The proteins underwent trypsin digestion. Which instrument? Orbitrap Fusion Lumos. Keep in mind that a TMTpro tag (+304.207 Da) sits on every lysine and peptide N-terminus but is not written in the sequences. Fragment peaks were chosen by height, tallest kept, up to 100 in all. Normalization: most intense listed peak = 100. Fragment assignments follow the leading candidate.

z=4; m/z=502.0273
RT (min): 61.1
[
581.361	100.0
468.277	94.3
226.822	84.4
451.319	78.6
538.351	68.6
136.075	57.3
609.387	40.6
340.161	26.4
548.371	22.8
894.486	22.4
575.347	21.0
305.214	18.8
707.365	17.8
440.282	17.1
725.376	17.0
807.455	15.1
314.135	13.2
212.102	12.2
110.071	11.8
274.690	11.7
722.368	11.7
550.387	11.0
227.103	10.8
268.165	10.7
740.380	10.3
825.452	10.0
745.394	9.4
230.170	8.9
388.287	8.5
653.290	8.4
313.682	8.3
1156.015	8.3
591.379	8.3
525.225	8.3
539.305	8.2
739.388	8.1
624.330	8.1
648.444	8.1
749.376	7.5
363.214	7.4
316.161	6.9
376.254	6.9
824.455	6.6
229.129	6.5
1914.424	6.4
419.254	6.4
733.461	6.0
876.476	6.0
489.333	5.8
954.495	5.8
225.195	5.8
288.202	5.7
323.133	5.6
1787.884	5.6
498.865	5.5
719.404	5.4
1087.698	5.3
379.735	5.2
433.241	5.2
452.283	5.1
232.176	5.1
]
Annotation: 451.319 -> y1, 538.351 -> y2, 609.387 -> y3, 468.277 -> b1, 581.361 -> b2, 807.455 -> b4, 894.486 -> b5, 591.379 -> y3-H2O, 876.476 -> b5-H2O, 440.282 -> a1, 212.102 -> int. PN, 227.103 -> int. PE, 314.135 -> int. PES, 340.161 -> int. PNQ, 525.225 -> int. PESPN, 653.290 -> int. PESPNQ, 136.075 -> Y immonium, 305.214 -> whole tag
Proposed sequence: YLPESPNQYASK
Confidence in the match: firm
Modifications: only the fixed ones
Molecular formula: C79[13C]14H143N17[15N]4O27
Calculated mass: 2004.0813 Da
Explained intensity: 58%
Bond coverage: 7 of 11
Observed mass: 2004.080 Da
Residues whose order the peaks leave open: P3-E4, P6-Y9